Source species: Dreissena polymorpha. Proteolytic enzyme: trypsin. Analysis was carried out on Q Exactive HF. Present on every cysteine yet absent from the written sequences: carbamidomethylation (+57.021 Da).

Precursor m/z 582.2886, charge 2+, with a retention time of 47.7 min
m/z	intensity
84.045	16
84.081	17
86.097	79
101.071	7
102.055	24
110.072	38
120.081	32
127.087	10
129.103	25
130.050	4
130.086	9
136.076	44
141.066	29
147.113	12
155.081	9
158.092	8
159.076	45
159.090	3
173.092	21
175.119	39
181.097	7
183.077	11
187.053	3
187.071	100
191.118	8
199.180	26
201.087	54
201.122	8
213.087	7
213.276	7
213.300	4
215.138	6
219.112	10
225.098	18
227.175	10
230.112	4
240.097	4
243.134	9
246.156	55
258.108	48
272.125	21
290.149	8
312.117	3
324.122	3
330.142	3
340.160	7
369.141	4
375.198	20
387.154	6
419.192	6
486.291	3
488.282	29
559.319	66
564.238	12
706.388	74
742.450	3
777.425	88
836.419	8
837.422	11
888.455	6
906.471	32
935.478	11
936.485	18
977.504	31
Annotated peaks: 175.12 (y(1) +R), 246.16 (y(2) +A), 375.20 (y(3) +E), 488.28 (y(4) +I), 559.32 (y(5) +A), 706.39 (y(6) +F), 777.43 (y(7) +A), 906.47 (y(8) +E), 977.50 (y(9) +A), 187.07 (b(2) +GE), 258.11 (b(3) +A), 387.15 (b(4) +E), 158.09 (y(1)-NH3), 888.46 (y(8)-H2O), 240.10 (b(3)-H2O), 369.14 (b(4)-H2O), 159.08 (a(2)), 230.11 (a(3)), 173.09 (int(EA-CO)), 183.08 (int(EA-H2O)), 191.12 (int(AF-CO)), 201.09 (int(EA)), 215.14 (int(IE-CO)), 219.11 (int(AF)), 243.13 (int(IE)), 272.13 (int(AEA)), 290.15 (int(AFA)), 419.19 (int(AEAF)), 84.05 (immonium E-H2O), 86.10 (immonium L/I), 102.06 (immonium E), 120.08 (immonium F)
Proposed peptide: GEAEAFAIEAR
P(correct): 99%
Modified residues: none; Molecular formula: C50H78N14O18; Share of listed intensity explained: 72%; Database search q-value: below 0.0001